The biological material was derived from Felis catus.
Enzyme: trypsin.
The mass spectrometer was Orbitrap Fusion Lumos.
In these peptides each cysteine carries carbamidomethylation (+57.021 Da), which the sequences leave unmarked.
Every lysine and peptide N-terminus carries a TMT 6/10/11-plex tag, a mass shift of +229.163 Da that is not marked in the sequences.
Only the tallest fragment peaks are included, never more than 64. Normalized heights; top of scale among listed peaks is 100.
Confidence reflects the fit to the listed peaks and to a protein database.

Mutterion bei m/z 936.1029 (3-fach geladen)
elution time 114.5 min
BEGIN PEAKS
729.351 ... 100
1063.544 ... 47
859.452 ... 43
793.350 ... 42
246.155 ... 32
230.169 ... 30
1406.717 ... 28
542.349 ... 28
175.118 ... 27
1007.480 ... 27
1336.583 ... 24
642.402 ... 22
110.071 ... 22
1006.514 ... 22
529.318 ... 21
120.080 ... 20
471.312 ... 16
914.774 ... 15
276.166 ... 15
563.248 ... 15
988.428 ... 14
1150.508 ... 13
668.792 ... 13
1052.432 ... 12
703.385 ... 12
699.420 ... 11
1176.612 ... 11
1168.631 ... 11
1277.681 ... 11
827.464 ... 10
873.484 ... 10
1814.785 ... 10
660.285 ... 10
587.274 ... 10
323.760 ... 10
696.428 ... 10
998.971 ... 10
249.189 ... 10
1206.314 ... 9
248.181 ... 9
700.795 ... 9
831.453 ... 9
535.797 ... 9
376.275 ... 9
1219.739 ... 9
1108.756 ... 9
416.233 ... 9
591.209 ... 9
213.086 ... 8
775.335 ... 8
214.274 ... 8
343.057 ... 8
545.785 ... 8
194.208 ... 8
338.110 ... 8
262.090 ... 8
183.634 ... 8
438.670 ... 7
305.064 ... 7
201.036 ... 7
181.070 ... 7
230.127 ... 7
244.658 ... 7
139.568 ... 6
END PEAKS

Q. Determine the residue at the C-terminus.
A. R (arginine).

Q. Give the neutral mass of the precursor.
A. Evaluating 3 × (m/z − 1.00728) gives 2805.287 Da.

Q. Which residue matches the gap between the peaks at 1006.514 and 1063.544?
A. Gap 57.030: glycine (G), residue mass 57.021.

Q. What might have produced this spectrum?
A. GELLGCFGLTEPNHGSDPGSM(ox)ETR
Confidence: secure, 98%

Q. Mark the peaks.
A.
* 175.118 = y1
* 276.166 = y2
* 793.350 = y7
* 1052.432 = y10
* 700.795 = y13(2+)
* 416.233 = b2
* 529.318 = b3
* 642.402 = b4
* 699.420 = b5
* 859.452 = b6
* 1006.514 = b7
* 1063.544 = b8
* 1277.681 = b10
* 1406.717 = b11
* 1007.480 = b17(2+)
* 729.351 = y7-64
* 775.335 = y7-18
* 988.428 = y10-64
* 1336.583 = y13-64
* 668.792 = y13-64(2+)
* 998.971 = b17-17(2+)
* 831.453 = a6
* 914.774 = precursor-64(3+)
* 213.086 = int. DP
* 110.071 = immonium H
* 120.080 = immonium F
* 230.169 = whole tag

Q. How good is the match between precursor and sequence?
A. The error is -1.1 ppm relative to the theoretical m/z of 936.1040.

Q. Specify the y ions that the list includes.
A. y1, y2, y7, y10 and y13.

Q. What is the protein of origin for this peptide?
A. Glutaryl-CoA dehydrogenase, mitochondrial (GCDH, A0ABI8ARR6), residues 171 to 194.